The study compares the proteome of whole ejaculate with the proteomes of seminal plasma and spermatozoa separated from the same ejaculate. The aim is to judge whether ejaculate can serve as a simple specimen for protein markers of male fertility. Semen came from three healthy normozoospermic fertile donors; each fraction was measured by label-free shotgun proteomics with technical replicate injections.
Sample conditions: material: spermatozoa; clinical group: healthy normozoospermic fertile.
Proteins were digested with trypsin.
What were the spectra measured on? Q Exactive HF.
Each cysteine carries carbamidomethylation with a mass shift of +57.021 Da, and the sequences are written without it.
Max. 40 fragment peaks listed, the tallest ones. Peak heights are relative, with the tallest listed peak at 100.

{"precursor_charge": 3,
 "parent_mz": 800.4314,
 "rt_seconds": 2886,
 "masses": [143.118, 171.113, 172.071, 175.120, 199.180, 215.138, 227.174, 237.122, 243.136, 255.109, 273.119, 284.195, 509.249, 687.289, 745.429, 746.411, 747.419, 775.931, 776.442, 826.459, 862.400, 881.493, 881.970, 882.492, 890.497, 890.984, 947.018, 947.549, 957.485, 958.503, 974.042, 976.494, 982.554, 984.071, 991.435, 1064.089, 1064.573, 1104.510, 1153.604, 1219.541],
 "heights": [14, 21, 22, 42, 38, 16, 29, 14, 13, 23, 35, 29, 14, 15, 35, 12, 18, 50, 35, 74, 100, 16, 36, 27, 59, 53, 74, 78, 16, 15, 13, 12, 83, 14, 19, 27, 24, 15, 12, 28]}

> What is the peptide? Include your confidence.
{"GNTYALQTGPLLGRPDSLELQR": "99%"}

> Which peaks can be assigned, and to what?
y_1	175.120
y_6	745.429
y_8	957.485
y_13^2	747.419
y_14^2	775.931
y_15^2	826.459
y_16^2	890.497
y_17^2	947.018
y_18^2	982.554
y_19^2	1064.089
b_2	172.071
b_3	273.119
y_10-NH3	1153.604
y_16-H2O^2	881.493
y_16-NH3^2	881.970
y_18-NH3^2	974.042
b_3-H2O	255.109
internal-LG-CO	143.118
internal-LG	171.113
internal-LL-CO	199.180
internal-LE-CO	215.138
internal-LL	227.174
internal-LE	243.136
internal-LLG	284.195